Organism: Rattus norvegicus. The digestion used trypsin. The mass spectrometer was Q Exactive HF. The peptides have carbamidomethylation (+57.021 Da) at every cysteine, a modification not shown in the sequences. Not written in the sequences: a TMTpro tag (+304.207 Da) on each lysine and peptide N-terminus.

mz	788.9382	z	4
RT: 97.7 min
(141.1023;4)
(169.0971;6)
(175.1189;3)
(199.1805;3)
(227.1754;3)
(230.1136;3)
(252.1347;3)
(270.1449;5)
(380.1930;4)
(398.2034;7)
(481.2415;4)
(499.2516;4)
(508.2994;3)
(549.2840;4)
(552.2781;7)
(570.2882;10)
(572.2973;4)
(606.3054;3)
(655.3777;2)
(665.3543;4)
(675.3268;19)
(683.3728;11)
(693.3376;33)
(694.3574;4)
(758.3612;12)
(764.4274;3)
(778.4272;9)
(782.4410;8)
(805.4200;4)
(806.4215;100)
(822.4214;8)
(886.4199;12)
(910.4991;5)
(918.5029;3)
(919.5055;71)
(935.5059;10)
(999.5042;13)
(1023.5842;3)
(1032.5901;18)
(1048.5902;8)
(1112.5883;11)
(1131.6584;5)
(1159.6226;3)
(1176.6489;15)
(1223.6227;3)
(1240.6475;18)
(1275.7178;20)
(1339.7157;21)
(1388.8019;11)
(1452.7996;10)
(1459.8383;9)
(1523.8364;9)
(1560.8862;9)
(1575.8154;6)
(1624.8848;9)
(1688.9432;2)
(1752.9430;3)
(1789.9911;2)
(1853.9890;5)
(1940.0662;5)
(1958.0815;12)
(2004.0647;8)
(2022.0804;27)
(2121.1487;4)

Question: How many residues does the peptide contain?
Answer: Residue count: 26.

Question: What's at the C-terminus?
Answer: Residue: arginine (R).

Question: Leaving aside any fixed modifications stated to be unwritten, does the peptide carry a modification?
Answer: Yes, report oxidation on M24.

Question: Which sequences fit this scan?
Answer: EDGSIIIVPATQTAIVQLLQGEHM[+15.9949]LR (0.99)

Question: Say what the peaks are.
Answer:
806.4215: b5
919.5055: b6
693.3376: b4
2022.0804: y18
1339.7157: y11
1275.7178: y11-CH4SO
675.3268: b4-H2O
1032.5901: b7
1240.6475: y10
1176.6489: y10-CH4SO
999.5042: y8
758.3612: y6
886.4199: y7
1958.0815: y18-CH4SO
1388.8019: y12-CH4SO
1112.5883: y9
570.2882: internal-PATQTA
1452.7996: y12
935.5059: y8-CH4SO
1523.8364: y13
1459.8383: y13-CH4SO
1624.8848: y14
778.4272: a5
1560.8862: y14-CH4SO
2004.0647: y18-H2O
822.4214: y7-CH4SO
1048.5902: y9-CH4SO
398.2034: internal-PATQ
169.0971: internal-PA
270.1449: internal-PAT
1853.9890: y16
1131.6584: b8
572.2973: y4
141.1023: internal-PA-CO
499.2516: internal-PATQT
549.2840: b2
2121.1487: y19
230.1136: internal-TQ
252.1347: internal-PAT-H2O
227.1754: internal-II
1223.6227: y10-NH3
508.2994: y4-CH4SO
1752.9430: y15
175.1189: y1
199.1805: internal-II-CO
606.3054: b3
1789.9911: y16-CH4SO
1688.9432: y15-CH4SO